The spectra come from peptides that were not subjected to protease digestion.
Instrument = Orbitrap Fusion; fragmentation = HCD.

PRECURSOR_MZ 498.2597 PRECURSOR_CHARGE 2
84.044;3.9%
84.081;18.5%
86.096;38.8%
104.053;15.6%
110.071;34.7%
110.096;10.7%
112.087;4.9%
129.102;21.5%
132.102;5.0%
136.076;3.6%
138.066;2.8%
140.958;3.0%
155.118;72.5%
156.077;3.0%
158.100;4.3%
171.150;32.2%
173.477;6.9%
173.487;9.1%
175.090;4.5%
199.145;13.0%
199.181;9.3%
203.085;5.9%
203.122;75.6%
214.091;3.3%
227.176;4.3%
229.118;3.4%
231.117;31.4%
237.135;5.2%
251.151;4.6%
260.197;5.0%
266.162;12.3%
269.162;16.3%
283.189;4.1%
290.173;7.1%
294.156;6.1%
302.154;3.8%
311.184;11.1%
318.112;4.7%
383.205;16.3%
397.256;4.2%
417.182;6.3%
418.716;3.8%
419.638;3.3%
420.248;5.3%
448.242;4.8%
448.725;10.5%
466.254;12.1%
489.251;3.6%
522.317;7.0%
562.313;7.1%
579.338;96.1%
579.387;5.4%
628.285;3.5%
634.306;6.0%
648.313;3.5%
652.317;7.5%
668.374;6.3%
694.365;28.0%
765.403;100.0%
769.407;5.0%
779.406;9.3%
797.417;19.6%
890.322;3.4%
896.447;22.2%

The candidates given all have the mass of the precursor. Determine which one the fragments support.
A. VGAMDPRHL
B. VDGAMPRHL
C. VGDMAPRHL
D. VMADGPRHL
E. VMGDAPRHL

VMADGPRHL, option D. In terms of matched b and y ions, the counts are 5 for A, 5 for B, 5 for C, 13 for D and 8 for E.

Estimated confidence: confident
Annotation: 765.403 -> y(7); 579.338 -> y(5); 203.122 -> a(2); 86.096 -> L/I immonium; 110.071 -> H immonium; 231.117 -> b(2); 694.365 -> y(6); 896.447 -> y(8); 383.205 -> y(7)++; 269.162 -> y(2); 104.053 -> M immonium; 311.184 -> int GPR; 448.725 -> y(8)++; 290.173 -> y(5)++; 562.313 -> y(5)-NH3; 522.317 -> y(4); 417.182 -> b(4); 203.085 -> int MA; 132.102 -> y(1); 112.087 -> R-NH3 immonium; 448.242 -> int GPRH; 318.112 -> int MAD; 251.151 -> y(2)-H2O; 175.090 -> int MA-CO; 302.154 -> b(3); 489.251 -> prec-H2O++